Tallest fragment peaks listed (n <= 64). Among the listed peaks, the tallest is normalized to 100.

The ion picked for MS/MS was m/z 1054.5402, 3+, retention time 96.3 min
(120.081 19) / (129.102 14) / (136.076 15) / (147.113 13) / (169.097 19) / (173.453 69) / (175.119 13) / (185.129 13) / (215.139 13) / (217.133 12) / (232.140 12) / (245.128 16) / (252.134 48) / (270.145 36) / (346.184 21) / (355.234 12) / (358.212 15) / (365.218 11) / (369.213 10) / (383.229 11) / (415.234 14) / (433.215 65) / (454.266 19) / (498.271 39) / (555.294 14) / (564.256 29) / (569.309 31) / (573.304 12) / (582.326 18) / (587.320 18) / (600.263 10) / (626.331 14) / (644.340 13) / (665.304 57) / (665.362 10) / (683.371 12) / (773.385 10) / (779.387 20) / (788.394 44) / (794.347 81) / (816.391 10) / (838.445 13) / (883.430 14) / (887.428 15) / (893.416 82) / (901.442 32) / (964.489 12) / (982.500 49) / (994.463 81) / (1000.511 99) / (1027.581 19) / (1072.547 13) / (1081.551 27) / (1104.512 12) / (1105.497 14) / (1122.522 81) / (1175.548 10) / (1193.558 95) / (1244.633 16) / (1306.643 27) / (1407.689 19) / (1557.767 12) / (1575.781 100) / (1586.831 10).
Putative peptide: LATTWAEQVPFLGTAPATLAQTVETMSNGR, near certain
PTMs: none; Formula: C139H221N37O45S; Backbone bonds with an ion: 21 of 29; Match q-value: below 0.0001; Protein: Periplasmic monocarboxylate binding protein of TRAP transport system (SMUL_1915, A0AA86E018)
Peak labels:
m/z 1575.78: y15+
m/z 1000.51: b9+
m/z 1193.56: y11+
m/z 893.42: y8+
m/z 794.35: y7+
m/z 994.46: y9+
m/z 1122.52: y10+
m/z 433.22: y4+
m/z 665.30: y6+
m/z 982.50: b9-H2O+
m/z 252.13: internal TAP-H2O
m/z 788.39: y15++
m/z 270.15: internal TAP
m/z 901.44: b8+
m/z 564.26: y5+
m/z 1081.55: y21++
m/z 1306.64: y12+
m/z 346.18: y3+
m/z 779.39: y15-H2O++
m/z 120.08: imm. F
m/z 1407.69: y13+
m/z 169.10: internal AP
m/z 454.27: internal PATLA
m/z 587.32: internal PFLGTA
m/z 582.33: internal PATLAQ
m/z 1244.63: b11+
m/z 245.13: internal PF
m/z 358.21: internal PFL
m/z 626.33: b6-H2O+
m/z 555.29: b5-H2O+
m/z 415.23: internal PFLG
m/z 883.43: b8-H2O+
m/z 1105.50: y10-NH3+
m/z 1072.55: y21-H2O++
m/z 175.12: y1+
m/z 185.13: b2+
m/z 644.34: b6+
m/z 215.14: internal TL
m/z 232.14: y2+
m/z 1104.51: y10-H2O+
m/z 573.30: b5+
m/z 1557.77: y15-H2O+
m/z 217.13: internal PF-CO
m/z 383.23: internal PATL
m/z 369.21: b4-H2O+
m/z 1586.83: b15+
m/z 773.39: b7+
m/z 1175.55: y11-H2O+

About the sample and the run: Species listed for the study: Sulfurospirillum multivorans and Sulfurospirillum cavolei NBRC 109482. Conditions of this sample: material: cells; extract: crude extract, short SDS gel cleanup. Enzymatic digestion was performed using trypsin. Instrument = Orbitrap Fusion; fragmentation = HCD.